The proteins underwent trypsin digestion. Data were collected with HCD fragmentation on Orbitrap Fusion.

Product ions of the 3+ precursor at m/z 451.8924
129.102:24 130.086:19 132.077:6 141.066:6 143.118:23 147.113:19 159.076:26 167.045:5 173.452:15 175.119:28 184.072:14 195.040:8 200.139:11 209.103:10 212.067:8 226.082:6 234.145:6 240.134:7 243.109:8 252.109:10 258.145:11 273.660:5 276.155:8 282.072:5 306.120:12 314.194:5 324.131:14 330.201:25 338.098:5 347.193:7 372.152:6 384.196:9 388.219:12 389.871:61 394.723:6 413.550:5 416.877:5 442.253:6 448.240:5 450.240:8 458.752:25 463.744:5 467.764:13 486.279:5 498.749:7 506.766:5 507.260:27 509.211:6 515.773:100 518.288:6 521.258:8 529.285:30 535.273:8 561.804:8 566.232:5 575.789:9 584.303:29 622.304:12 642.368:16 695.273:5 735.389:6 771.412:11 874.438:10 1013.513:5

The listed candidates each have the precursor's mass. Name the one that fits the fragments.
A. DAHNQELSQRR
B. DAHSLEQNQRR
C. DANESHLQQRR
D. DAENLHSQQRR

Answer: A (DAHNQELSQRR). In terms of matched b and y ions, the counts are 10 for A, 4 for B, 2 for C and 2 for D.

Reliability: secure, 99%
Labelled peaks:
ion	m/z
y1 +R	175.119
y4++ +SQR	273.660
y5++ +L	330.201
y6++ +E	394.723
y7++ +Q	458.752
y8++ +N	515.773
y9++ +H	584.303
y9+++	389.871
y10+++ +A	413.550
b3 +DAH	324.131
b5 +NQ	566.232
b6 +E	695.273
y2-NH3	314.194
y3-NH3	442.253
y4-NH3	529.285
y5-NH3	642.368
y6-NH3	771.412
y7-NH3++	450.240
y8-NH3	1013.513
y8-H2O++	506.766
y8-NH3++	507.260
y9-NH3++	575.789
b3-H2O	306.120
a2	159.076
internal AH	209.103
internal NQ	243.109
internal HN	252.109
internal NQE	372.152
internal HNQE	509.211